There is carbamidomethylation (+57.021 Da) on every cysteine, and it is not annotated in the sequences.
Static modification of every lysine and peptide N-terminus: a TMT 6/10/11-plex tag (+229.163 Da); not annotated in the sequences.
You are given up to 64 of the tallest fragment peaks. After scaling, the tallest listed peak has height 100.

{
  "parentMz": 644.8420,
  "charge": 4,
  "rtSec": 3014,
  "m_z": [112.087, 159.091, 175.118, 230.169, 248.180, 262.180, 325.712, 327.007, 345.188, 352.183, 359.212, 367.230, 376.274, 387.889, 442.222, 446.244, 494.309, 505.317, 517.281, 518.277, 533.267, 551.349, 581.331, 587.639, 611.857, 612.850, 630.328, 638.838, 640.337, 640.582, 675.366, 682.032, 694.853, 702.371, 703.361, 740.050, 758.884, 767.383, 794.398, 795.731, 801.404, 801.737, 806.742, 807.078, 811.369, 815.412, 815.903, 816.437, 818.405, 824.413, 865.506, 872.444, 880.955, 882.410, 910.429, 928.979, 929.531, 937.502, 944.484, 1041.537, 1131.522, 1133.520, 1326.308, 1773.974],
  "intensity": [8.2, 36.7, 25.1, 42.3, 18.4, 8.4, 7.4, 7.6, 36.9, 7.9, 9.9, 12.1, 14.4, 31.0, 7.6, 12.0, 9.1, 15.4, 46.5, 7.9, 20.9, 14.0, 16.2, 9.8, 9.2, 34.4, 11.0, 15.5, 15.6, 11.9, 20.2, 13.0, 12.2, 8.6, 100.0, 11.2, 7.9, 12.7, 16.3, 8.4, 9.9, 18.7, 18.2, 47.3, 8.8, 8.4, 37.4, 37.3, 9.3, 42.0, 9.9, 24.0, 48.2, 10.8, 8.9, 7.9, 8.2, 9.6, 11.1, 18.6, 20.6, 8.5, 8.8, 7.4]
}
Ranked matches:
1) ESAWILNQEDKDRPSSSR	99%
PTMs: only the fixed ones
Mass error: -0.3 ppm
Bonds covered: 11 of 17
Protein: Mitochondrial poly(A) polymerase (MTPAP, A0ABI7XKH5)
Protein positions: 506-523
Residues whose order the peaks leave open: N7-E9, K11-D12, P14-S17
Peak annotations:
112.087,imm R-NH3
159.091,imm W
175.118,y1
230.169,cleaved tag
345.188,y6²⁺
359.212,b1
387.889,y8³⁺
446.244,b2
517.281,b3
533.267,y5
581.331,y8²⁺
587.639,y13³⁺
630.328,y9-NH3²⁺
638.838,y9²⁺
640.337,parent-H2O⁴⁺
640.582,parent-NH3⁴⁺
675.366,a4
682.032,b13³⁺
694.853,y10-NH3²⁺
703.361,b4
740.050,y17³⁺
758.884,y11-NH3²⁺
815.412,y12-H2O²⁺
815.903,y12-NH3²⁺
816.437,b5
824.413,y12²⁺
872.444,y13-NH3²⁺
880.955,y13²⁺
928.979,y14-NH3²⁺
929.531,b6
937.502,y14²⁺

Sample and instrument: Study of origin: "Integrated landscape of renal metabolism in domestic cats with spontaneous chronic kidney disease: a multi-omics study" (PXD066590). Sample source (organism): Felis catus. Tissue bead-beaten in RIPA, spiked with beta-lactoglobulin, reduced, alkylated, acetone precipitated, trypsin/Lys-C digested, TMT 6-plex labelled, pooled, RP and SCX cleaned; nanoLC-MS/MS on Orbitrap Fusion Lumos, three injections per TMT set. Sample conditions: material: kidney cortex. Protease: trypsin. The experiment used Orbitrap Fusion Lumos as its mass spectrometer.